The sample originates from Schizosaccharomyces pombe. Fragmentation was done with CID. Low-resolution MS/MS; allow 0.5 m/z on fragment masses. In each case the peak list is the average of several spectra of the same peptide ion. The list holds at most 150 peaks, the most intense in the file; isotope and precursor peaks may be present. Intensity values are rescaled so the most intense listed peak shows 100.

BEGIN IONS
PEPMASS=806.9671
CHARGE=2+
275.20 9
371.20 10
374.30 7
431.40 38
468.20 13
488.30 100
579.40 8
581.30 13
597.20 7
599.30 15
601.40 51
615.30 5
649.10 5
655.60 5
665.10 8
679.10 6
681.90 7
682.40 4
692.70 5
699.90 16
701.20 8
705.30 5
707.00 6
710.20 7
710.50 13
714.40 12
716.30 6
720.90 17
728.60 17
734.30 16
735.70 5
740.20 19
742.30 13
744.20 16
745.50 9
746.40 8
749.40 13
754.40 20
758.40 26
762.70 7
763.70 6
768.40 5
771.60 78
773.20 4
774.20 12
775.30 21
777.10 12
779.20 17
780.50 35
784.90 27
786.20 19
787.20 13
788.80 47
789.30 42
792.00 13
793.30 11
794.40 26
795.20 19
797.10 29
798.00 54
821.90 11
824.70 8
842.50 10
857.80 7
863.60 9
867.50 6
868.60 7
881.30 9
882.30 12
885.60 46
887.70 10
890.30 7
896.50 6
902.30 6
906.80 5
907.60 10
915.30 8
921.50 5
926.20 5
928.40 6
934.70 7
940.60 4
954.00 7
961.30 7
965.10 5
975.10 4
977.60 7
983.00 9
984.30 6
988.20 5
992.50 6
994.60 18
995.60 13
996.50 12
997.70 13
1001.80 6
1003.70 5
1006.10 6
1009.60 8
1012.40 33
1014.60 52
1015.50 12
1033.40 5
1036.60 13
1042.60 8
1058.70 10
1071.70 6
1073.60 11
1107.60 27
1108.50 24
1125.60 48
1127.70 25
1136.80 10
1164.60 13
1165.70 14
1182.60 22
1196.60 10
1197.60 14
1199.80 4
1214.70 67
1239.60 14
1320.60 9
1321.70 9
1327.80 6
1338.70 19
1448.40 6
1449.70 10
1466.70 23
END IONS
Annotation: 275.20 (y2 +QK), 374.30 (y3 +V), 431.40 (y4 +G), 488.30 (y5 +G), 601.40 (y6 +L), 714.40 (y7 +L), 771.60 (y8 +G), 885.60 (y9 +N), 1014.60 (y10 +E), 1127.70 (y11 +L), 1214.70 (y12 +S), 1327.80 (y13 +I), 699.90 (y14^2 +A), 599.30 (b6), 728.60 (b7 +E), 842.50 (b8 +N), 1012.40 (b10 +GL), 1125.60 (b11 +L), 1182.60 (b12 +G), 1239.60 (b13 +G), 1338.70 (b14 +V), 1466.70 (b15 +Q), 867.50 (y9-H2O), 868.60 (y9-NH3), 468.20 (b5-H2O), 581.30 (b6-H2O), 710.50 (b7-H2O), 994.60 (b10-H2O), 1107.60 (b11-H2O), 1164.60 (b12-H2O), 1165.70 (b12-NH3), 1321.70 (b14-NH3), 371.20 (a4), 798.00 (prec-H2O^2), 1015.50 (y10 13C)
Possible sequences:
- ITAISLENGLLGGVQK | 0.99
Modified residues: none | Theoretical neutral mass: 1611.9196 Da | Matched intensity: 47%